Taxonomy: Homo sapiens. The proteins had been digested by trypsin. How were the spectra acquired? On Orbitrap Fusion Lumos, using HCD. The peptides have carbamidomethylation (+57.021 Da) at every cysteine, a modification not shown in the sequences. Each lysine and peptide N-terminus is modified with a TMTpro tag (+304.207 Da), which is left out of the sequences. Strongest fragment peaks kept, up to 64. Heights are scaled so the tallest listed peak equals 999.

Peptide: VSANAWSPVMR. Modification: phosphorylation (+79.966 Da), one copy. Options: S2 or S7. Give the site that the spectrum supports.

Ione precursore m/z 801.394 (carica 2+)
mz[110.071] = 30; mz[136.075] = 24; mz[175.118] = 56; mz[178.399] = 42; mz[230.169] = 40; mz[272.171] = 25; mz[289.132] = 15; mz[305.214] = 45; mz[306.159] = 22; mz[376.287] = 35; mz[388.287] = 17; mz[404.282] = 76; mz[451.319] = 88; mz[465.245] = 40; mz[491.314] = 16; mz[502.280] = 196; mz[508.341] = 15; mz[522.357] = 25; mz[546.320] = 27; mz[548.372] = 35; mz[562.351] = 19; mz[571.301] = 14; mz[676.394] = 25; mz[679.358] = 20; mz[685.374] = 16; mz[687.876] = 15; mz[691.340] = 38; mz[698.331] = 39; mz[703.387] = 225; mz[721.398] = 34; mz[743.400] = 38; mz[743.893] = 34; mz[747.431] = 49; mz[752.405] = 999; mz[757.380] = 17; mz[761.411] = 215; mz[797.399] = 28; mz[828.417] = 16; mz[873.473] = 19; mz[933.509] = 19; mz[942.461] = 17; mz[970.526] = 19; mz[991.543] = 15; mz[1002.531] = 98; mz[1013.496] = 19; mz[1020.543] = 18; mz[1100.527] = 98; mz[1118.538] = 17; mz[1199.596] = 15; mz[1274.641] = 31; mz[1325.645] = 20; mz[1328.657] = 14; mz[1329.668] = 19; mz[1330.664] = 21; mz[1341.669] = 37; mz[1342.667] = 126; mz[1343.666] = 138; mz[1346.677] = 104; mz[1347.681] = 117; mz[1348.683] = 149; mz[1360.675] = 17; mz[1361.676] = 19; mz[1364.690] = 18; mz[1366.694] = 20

When tested against b4 at 676.394, b5 at 747.431 and b6 at 933.509, the placement at S7 holds and the placement at S2 does not. Site assignment: S7 (VSANAWS(ph)PVMR).

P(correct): 0.99
Fragment matches: y1 (175.12); y2-NH3 (289.13); intact tag (305.21); y2 (306.16); a1 (376.29); b1 (404.28); b2 (491.31); y4 (502.28); b3 (562.35); y5-H3PO4 (571.30); b4 (676.39); b5 (747.43); parent-H3PO4 2+ (752.41); y6-H3PO4 (757.38); y7-H3PO4 (828.42); b6 (933.51); y8-H3PO4 (942.46); b7-H3PO4 (1002.53); y9-H3PO4 (1013.50)